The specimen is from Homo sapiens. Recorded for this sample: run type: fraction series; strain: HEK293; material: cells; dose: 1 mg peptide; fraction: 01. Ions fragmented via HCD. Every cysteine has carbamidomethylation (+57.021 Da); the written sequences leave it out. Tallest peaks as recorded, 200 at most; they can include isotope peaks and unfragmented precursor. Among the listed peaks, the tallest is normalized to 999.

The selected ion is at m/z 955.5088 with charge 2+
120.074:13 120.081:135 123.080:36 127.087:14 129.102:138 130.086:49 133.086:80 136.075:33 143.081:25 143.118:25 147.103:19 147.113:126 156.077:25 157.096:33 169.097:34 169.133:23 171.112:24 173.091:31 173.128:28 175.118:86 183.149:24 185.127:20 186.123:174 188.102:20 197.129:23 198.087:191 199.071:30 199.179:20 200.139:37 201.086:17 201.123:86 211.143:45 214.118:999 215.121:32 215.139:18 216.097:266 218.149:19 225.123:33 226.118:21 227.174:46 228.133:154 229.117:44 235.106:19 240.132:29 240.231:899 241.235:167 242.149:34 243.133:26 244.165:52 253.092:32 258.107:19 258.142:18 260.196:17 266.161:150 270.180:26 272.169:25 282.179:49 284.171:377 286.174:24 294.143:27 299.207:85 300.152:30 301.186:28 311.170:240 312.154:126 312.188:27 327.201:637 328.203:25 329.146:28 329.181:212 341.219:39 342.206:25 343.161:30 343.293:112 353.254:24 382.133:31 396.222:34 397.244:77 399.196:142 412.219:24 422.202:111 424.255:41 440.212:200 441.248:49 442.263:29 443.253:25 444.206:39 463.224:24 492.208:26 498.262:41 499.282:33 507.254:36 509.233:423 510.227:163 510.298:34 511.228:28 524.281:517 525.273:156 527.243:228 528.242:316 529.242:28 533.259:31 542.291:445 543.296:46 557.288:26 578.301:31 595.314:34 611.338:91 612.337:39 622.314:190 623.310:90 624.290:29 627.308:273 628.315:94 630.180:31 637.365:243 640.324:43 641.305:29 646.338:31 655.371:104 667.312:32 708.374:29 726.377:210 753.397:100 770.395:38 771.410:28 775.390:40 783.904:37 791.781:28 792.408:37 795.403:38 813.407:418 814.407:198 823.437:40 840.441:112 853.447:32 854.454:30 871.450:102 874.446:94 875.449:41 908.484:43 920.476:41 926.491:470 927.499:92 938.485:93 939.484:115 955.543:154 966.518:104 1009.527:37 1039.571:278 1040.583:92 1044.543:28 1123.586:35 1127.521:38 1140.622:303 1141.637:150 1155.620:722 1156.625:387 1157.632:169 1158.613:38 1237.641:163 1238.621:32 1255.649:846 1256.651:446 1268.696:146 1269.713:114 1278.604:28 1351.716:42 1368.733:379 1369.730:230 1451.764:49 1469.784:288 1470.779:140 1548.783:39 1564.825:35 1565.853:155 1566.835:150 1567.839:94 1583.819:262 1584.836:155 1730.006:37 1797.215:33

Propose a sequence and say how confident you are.
[+43.0058]-GILNTIDTLLSVVEDHK
Match confidence: secure, 99%
Next best: n/a

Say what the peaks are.
ion	m/z
y1	147.113
y2	284.171
y3	399.196
y4	528.242
y5	627.308
y6	726.377
y7	813.407
y8	926.491
y9	1039.571
y10	1140.622
y11	1255.649
y12	1368.733
y13	1469.784
y14	1583.819
y14++	792.408
b2	214.118
b3	327.201
b4	441.248
b5	542.291
b6	655.371
b7	770.395
b8	871.450
y1-H2O	129.102
y1-NH3	130.086
y2-H2O	266.161
y4-H2O	510.227
y7-H2O	795.403
y8-H2O	908.484
y10-NH3	1123.586
y11-H2O	1237.641
y11-NH3	1238.621
y12-NH3	1351.716
y13-H2O	1451.764
y14-NH3++	783.904
y15-NH3++	840.441
b5-H2O	524.281
b6-H2O	637.365
b8-H2O	853.447
b9-H2O	966.518
a2	186.123
a3	299.207
internal LS-CO	173.128
internal NT-CO	188.102
internal TI-H2O	197.129
internal NT-H2O	198.087
internal IL-CO	199.179
internal LN-CO	200.139
internal LS	201.123
internal TI	215.139
internal NT	216.097
internal IL	227.174
internal LN	228.133
internal ID	229.117
internal DH	253.092
internal SVV	286.174
internal LNT-H2O	311.170
internal LNT	329.181
internal ILN	341.219
internal EDH	382.133
internal ILNT	442.263
internal NTID	444.206
b2 isotope	215.121
b3 isotope	328.203
y4-H2O isotope	511.228
y4 isotope	529.242
b5 isotope	543.296
y5 isotope	628.315
y7 isotope	814.407
b8-H2O isotope	854.454
y8 isotope	927.499
y9 isotope	1040.583
y11 isotope	1256.651
y12 isotope	1369.730
y13 isotope	1470.779

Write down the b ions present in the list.
b2, b3, b4, b5, b6, b7 and b8.